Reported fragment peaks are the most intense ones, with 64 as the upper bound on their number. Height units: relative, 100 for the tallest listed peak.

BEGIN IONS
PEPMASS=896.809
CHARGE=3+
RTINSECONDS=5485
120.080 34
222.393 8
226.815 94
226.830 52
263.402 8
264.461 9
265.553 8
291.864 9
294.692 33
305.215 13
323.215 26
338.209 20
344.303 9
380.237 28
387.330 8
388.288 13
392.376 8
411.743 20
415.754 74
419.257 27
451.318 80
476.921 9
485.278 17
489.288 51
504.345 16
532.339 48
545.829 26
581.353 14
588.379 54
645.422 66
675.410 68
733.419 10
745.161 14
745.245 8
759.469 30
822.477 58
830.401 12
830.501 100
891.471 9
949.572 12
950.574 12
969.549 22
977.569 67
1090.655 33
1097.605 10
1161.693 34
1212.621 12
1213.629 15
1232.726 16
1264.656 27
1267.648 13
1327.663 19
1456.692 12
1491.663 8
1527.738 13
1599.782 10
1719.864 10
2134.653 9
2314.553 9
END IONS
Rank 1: [TMTpro]-NLINAFLAAEDDQFFSHK[TMTpro], probability 0.90
PTMs: a TMTpro tag on the N-terminus and a TMTpro tag on K18
Theoretical neutral mass: 2687.4204 Da
Explained intensity: 62%
Source protein: Penicillin-binding protein 1A (mrcA, Q6MRC8)
Residues: 82-99
Species: Bdellovibrio bacteriovorus
Neutral mass: 2687.405 Da
Annotation: Imm-F (120.080), y2++ (294.692), intact tag (305.215), y3++ (338.209), y4++ (411.743), b1 (419.257), y1 (451.318), y5++ (485.278), a2 (504.345), b2 (532.339), y2 (588.379), b3 (645.422), y3 (675.410), b4 (759.469), y4 (822.477), b5 (830.501), a6 (949.572), a6 M+1 (950.574), y5 (969.549), b6 (977.569), b7 (1090.655), y6 (1097.605), b8 (1161.693), y7 (1212.621), y7 M+1 (1213.629), b9 (1232.726), y8 (1327.663), y9 (1456.692), y10 (1527.738), b13 (1719.864)

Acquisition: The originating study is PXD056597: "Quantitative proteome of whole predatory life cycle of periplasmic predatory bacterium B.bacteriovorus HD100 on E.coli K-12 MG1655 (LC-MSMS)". This sample is of Bdellovibrio bacteriovorus HD100 origin. Recorded for this sample: strain: HD100 and K-12 MG1655; material: cell pellet; genotype: wild type; medium: Ca/HEPES buffer. Protease used: trypsin. Mass spectrometer: Orbitrap Fusion Lumos.